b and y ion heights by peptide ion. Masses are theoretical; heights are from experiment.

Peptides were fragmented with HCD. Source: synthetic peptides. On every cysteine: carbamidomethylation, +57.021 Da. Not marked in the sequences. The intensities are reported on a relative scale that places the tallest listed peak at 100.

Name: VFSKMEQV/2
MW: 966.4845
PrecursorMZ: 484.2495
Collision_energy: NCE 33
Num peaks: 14
118.086 29 y1
246.145 16 y2
247.144 34 b2
334.176 3 b3
361.681 2 b6^2
375.187 5 y3
462.271 3 b4
506.228 10 y4
593.312 9 b5
634.323 16 y5
721.355 100 y6
722.354 43 b6
850.413 15 b7
868.423 43 y7

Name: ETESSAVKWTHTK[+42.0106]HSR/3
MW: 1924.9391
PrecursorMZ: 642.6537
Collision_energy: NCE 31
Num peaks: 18
175.119 10 y1
231.098 31 b2
399.210 11 y3
404.215 11 y6^2
547.778 27 y8^2
560.269 7 b10^2
569.315 9 y4
611.826 71 y9^2
661.360 49 y10^2
670.363 30 y5
696.878 54 y11^2
740.394 72 y12^2
783.910 95 y13^2
807.422 31 y6
848.432 100 y14^2
898.956 21 y15^2
908.470 32 y7
1094.549 43 y8

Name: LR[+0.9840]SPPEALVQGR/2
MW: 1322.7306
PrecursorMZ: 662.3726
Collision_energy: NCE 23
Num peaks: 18
232.140 4 y2
271.176 52 b2
341.182 12 b6^2
358.208 36 b3
360.199 6 y3
435.246 3 y8^2
459.267 5 y4
483.772 100 y9^2
527.288 41 y10^2
572.352 4 y5
605.831 4 y11^2
643.389 4 y6
772.431 1 y7
865.478 1 b8
869.484 14 y8
964.546 1 b9
966.537 56 y9
1053.569 89 y10

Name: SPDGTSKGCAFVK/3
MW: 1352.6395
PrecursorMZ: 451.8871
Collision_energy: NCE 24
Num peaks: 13
147.113 10 y1
185.092 17 b2
246.181 3 y2
300.119 6 b3
405.221 2 y7^2
448.737 6 y8^2
464.287 2 y4
481.206 2 b10^2
499.260 6 y9^2
527.771 38 y10^2
585.285 100 y11^2
633.811 25 y12^2
681.339 11 y6

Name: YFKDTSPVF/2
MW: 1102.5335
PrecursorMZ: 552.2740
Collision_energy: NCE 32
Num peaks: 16
166.086 100 y1
265.155 9 y2
311.139 9 b2
362.207 21 y3
371.674 5 b6^2
420.200 20 b7^2
439.234 4 b3
449.239 5 y4
469.735 2 b8^2
554.261 9 b4
655.309 4 b5
742.341 75 b6
793.409 31 y7
839.393 4 b7
938.462 16 b8
940.477 7 y8

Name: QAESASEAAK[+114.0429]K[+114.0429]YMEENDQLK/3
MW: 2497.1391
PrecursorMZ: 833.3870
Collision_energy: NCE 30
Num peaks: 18
147.113 17 y1
200.103 23 b2
260.197 13 y2
329.146 19 b3
388.255 13 y3
617.325 15 y5
706.330 14 y10^2
746.368 27 y6
862.917 29 y12^2
875.411 47 y7
898.436 21 y13^2
962.957 9 y14^2
1006.451 100 y8
1041.992 22 y16^2
1085.508 28 y17^2
1150.029 12 y18^2
1169.514 53 y9
1411.652 18 y10